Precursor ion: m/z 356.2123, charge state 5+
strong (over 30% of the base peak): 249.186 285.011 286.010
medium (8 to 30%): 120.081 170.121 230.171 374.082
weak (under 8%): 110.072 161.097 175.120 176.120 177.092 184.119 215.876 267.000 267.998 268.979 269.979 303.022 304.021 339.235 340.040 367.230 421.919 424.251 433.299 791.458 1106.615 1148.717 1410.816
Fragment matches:
y1: 175.120
y5: 791.458
y6: 1148.717
y7^3+: 421.919
y8: 1410.816
b1: 367.230
b1^2+: 184.119
a1: 339.235
imm(H): 110.072
imm(F): 120.081
whole tag: 230.171
Best match: (tmt)-HFDK(tmt)DK(tmt)SGR
Probability correct: 0.90
Formula: C70[13C]12H132N19[15N]3O21; Monoisotopic mass: 1776.0251 Da; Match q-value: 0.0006; From protein: Spectrin alpha chain, non-erythrocytic 1 (SPTAN1, Q13813); Position in protein: 2334-2342; Precursor neutral mass: 1776.025 Da

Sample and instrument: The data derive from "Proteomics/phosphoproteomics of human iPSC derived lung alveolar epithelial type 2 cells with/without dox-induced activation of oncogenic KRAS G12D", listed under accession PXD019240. The sample analysed here came from Homo sapiens. Sample details: strain: iPSC line with NKX2-1 GFP and SFTPC tdTomato reporters; material: iPSC-derived alveolar epithelial type 2 cells; genotype: doxycycline-inducible KRAS G12D in AAVS1; extract: whole proteome; tmt mix: doxycycline vs vehicle. For digestion, trypsin was used. Analysis was carried out on Q Exactive HF-X. Processing: isotope clusters collapsed and converted to charge 1; other peaks left as measured.